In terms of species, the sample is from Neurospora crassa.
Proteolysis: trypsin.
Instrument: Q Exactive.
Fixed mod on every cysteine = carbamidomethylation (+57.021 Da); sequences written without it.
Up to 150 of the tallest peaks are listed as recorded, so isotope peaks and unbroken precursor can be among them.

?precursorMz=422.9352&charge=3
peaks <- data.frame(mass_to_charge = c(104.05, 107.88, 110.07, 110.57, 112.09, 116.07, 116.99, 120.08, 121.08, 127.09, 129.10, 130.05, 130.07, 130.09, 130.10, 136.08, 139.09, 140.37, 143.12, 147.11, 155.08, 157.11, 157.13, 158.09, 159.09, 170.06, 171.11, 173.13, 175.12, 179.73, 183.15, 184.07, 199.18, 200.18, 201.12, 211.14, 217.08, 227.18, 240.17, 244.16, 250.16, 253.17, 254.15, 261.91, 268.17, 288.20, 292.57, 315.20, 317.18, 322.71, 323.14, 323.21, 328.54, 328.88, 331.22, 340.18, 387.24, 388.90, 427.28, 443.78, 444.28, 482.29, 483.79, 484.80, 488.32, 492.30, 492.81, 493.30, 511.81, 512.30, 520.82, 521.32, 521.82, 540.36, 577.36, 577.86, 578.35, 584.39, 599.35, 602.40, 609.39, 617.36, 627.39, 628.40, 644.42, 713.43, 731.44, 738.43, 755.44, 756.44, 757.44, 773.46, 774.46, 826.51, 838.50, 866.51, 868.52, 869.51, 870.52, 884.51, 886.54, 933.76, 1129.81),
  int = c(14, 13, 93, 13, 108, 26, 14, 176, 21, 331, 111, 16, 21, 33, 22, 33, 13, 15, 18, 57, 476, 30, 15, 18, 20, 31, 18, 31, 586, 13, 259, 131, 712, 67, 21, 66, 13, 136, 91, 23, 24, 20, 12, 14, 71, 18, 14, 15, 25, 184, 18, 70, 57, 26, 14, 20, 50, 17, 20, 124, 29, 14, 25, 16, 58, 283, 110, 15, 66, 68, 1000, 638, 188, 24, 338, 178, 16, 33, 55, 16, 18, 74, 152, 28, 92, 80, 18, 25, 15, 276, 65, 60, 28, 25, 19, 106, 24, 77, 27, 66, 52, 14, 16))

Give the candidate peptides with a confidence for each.
LLGPIESILRR [secure]

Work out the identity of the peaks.
y1+ at 175.12 | y2+ at 331.22 | y5+ at 644.42 | y5++ at 322.71 | y6+ at 773.46 | y6++ at 387.24 | y7+ at 886.54 | y7++ at 443.78 | y8++ at 492.30 | y8+++ at 328.54 | y9++ at 520.82 | y10++ at 577.36 | b2+ at 227.18 | y1-H2O+ at 157.11 | y1-NH3+ at 158.09 | y3-NH3+ at 427.28 | y4-NH3+ at 540.36 | y5-NH3+ at 627.39 | y6-NH3+ at 756.44 | y8-NH3++ at 483.79 | y9-H2O++ at 511.81 | y9-NH3++ at 512.30 | a2+ at 199.18 | int(GP-CO) at 127.09 | int(LG-CO) at 143.12 | int(GP) at 155.08 | int(LG) at 171.11 | int(SI-CO) at 173.13 | int(PI-CO) at 183.15 | int(SI) at 201.12 | int(PI) at 211.14 | int(LGP) at 268.17 | int(PIE) at 340.18 | imm R-NH3 at 112.09 | a2+ iso1 at 200.18 | y5++ iso1 at 323.21 | y8+++ iso1 at 328.88 | y7++ iso1 at 444.28 | y8++ iso1 at 492.81 | y9++ iso1 at 521.32 | y9++ iso2 at 521.82 | y10++ iso1 at 577.86 | y5-NH3+ iso1 at 628.40 | y6-NH3+ iso1 at 757.44 | y6+ iso1 at 774.46